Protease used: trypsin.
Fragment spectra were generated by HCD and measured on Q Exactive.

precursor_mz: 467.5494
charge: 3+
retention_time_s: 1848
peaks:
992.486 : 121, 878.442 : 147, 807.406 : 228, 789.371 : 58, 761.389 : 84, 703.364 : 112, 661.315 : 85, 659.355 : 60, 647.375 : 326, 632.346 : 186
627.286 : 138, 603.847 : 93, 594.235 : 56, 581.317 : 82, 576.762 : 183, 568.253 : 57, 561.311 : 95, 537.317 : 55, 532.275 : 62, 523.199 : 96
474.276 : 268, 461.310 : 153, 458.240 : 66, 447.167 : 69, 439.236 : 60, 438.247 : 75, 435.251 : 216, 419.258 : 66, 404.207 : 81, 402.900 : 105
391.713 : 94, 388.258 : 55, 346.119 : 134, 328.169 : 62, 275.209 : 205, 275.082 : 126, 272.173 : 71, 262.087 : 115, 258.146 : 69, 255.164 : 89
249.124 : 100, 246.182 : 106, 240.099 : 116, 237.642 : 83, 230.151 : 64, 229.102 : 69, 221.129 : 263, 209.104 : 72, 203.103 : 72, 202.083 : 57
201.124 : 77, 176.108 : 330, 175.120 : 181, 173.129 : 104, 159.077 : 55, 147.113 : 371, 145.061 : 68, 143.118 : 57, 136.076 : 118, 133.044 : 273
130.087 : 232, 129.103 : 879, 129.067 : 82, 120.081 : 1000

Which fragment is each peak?
immonium F 120.081
y1-H2O 129.103
y1-NH3 130.087
immonium C(cam) 133.044
y1 147.113
a2 221.129
b2 249.124
internal TC[Carbamidomethyl] 262.087
internal C[Carbamidomethyl]N 275.082
y2 275.209
internal C[Carbamidomethyl]NA 346.119
y7^2 404.207
internal TC[Carbamidomethyl]NA 447.167
y4 461.310
b4 523.199
y10-NH3^2 568.253
y10^2 576.762
b5 594.235
y11^2 627.286
y6 647.375
y7 807.406
y8 878.442
y9 992.486

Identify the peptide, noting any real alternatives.
FTC[Carbamidomethyl]NAC[Carbamidomethyl]GESVKK, 0.99